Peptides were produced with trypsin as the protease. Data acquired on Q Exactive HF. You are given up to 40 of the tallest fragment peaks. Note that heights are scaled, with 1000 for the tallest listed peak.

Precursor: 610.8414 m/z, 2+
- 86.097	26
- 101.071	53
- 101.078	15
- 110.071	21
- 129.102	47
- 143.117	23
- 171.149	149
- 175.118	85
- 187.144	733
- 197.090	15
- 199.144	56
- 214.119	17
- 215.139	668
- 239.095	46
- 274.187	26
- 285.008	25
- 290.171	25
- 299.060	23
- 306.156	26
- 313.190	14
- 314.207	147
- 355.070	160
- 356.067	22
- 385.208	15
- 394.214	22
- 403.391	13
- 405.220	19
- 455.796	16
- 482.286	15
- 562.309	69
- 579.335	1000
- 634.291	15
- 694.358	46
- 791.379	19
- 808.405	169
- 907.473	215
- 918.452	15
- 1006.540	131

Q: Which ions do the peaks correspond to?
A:
y1: 175.118
y2: 274.187
y4: 482.286
y5: 579.335
y5++: 290.171
y6: 694.358
y7: 808.405
y8: 907.473
y9: 1006.540
b2: 215.139
b3: 314.207
y5-NH3: 562.309
y7-NH3: 791.379
a2: 187.144
internal-VV-CO: 171.149
internal-VV: 199.144
internal-VN: 214.119
internal-PAH: 306.156
imm(L/I): 86.097
imm(H): 110.071

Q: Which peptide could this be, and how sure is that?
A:
1) TLVVNDPAHVR | firm, 99%

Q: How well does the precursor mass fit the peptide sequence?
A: Taking 610.8409 as the calculated m/z, the error equals +0.8 ppm.

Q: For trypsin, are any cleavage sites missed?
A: No.